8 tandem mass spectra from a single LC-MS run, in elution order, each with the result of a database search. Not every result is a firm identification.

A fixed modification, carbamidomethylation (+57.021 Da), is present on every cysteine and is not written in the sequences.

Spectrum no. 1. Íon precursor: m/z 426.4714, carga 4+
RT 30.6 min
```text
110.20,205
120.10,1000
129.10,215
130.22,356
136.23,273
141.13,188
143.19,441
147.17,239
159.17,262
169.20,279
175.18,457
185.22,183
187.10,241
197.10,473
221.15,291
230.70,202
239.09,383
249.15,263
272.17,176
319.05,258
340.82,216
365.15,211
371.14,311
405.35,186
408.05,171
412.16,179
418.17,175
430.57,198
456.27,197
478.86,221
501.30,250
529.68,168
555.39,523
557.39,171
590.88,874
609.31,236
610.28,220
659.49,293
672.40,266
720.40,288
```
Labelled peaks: 175.18 y1; 272.17 y2; 371.14 y3; 557.39 y5; 672.40 y6; 405.35 y7++; 659.49 y12++; 249.15 b2; 609.31 b11++; 221.15 a2; 110.20 imm H; 120.10 imm F
Peptide call: FTHPVAIQHDADVPR [probable]
Mods: none | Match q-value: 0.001 | Neutral mass: 1701.856 Da | Order not fixed by the main ion series: F1-T2, P4-Q8

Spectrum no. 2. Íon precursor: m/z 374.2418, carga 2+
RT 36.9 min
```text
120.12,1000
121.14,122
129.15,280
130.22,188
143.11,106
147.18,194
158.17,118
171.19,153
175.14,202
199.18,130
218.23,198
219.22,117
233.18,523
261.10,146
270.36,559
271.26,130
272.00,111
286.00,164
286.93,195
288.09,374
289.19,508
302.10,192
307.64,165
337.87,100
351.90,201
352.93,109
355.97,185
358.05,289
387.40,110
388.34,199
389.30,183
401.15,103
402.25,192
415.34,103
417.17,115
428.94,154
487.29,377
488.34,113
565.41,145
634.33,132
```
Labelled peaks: 147.18 y1; 218.23 y2; 289.19 y3; 388.34 y4; 487.29 y5; 634.33 y6; 261.10 b2; 129.15 y1-H2O; 233.18 a2; 120.12 imm F; 488.34 y5 isotope
Peptide call: IFVVAAK [confident]
Mods: none | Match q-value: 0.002 | Neutral mass: 746.469 Da | Order not fixed by the main ion series: none

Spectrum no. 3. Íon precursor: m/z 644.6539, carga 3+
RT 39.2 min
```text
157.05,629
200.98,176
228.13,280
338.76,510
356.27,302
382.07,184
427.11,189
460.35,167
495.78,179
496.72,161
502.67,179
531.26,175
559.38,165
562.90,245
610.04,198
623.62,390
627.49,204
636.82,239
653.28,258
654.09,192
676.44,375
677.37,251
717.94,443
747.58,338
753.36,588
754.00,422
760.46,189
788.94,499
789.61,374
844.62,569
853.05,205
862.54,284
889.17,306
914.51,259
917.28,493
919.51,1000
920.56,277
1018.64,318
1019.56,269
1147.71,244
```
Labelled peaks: none made
Peptide call: no peptide assigned
Neutral mass: 1930.940 Da

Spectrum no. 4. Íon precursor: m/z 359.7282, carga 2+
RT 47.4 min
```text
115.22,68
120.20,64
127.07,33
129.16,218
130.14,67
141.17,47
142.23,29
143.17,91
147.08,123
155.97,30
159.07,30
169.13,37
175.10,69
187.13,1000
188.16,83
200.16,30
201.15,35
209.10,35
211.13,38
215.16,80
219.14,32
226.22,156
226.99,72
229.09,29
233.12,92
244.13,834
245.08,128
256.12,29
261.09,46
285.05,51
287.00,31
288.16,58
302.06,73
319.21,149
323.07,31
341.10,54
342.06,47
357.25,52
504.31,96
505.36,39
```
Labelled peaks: none made
Peptide call: no peptide assigned
Neutral mass: 717.442 Da

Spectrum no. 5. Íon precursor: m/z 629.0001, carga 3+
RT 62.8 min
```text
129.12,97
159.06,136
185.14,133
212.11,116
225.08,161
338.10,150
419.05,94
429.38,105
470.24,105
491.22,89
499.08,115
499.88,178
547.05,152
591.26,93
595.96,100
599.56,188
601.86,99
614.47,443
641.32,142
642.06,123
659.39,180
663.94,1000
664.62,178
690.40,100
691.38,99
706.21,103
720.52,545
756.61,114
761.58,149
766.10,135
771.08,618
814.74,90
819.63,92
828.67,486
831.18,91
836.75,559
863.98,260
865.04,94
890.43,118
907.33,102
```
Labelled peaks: 419.05 y3; 614.47 y10++; 663.94 y11++; 720.52 y12++; 771.08 y13++; 828.67 y14++; 863.98 y15++; 907.33 y16++; 159.06 b2; 212.11 b3-H2O
Peptide call: ASADTIVTEVPRPEMLR [confident]
Mods: none | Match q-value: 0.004 | Neutral mass: 1883.978 Da | Order not fixed by the main ion series: T8-E14, M15-R17

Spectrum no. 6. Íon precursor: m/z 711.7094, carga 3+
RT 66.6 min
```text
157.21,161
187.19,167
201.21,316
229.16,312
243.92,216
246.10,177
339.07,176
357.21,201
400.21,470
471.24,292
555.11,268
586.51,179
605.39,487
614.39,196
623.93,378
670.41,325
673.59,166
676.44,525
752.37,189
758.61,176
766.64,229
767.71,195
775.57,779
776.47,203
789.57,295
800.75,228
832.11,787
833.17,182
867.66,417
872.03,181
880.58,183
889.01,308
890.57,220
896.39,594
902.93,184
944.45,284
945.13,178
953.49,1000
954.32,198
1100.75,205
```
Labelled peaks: none made
Peptide call: none found
Neutral mass: 2132.106 Da

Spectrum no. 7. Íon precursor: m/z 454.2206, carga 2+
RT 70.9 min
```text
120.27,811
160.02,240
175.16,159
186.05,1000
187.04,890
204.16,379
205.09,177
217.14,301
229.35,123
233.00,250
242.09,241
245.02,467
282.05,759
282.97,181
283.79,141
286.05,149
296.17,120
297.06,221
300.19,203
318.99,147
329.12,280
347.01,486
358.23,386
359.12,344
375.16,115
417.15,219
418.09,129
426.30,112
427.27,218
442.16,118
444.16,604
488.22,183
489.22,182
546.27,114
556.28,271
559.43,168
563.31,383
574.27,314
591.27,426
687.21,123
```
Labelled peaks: 204.16 y2; 233.00 b2; 347.01 b3; 444.16 b4; 591.27 b5; 186.05 y2-H2O; 300.19 y3-NH3; 329.12 b3-H2O; 426.30 b4-H2O; 687.21 b6-NH3; 318.99 a3; 120.27 imm F
Peptide call: MTNPFLQG [probable]
Mods: none | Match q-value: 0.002 | Neutral mass: 906.427 Da | Order not fixed by the main ion series: M1-T2, Q7-G8

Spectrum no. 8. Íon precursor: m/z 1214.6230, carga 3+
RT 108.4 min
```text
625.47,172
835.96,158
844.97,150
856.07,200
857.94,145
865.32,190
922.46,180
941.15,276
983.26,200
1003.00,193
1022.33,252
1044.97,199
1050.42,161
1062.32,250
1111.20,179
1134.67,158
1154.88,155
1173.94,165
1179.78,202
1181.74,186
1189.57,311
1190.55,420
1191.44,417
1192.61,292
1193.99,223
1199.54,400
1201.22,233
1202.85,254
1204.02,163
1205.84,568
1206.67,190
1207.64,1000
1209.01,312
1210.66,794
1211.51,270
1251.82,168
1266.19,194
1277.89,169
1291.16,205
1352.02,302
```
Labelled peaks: none made
Peptide call: not identified
Neutral mass: 3640.847 Da

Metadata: The sample derives from Methylorubrum extorquens PA1. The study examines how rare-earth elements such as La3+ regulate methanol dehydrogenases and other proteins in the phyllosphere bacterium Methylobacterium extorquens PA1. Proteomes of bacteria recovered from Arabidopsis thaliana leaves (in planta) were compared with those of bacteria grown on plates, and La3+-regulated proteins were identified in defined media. Conditions of this sample: strain: PA1; material: bacterial cells. Peptides were produced with trypsin as the protease. The spectra come from Orbitrap Fusion, and fragmentation was by HCD. Low-resolution MS/MS; allow 0.5 m/z on fragment masses.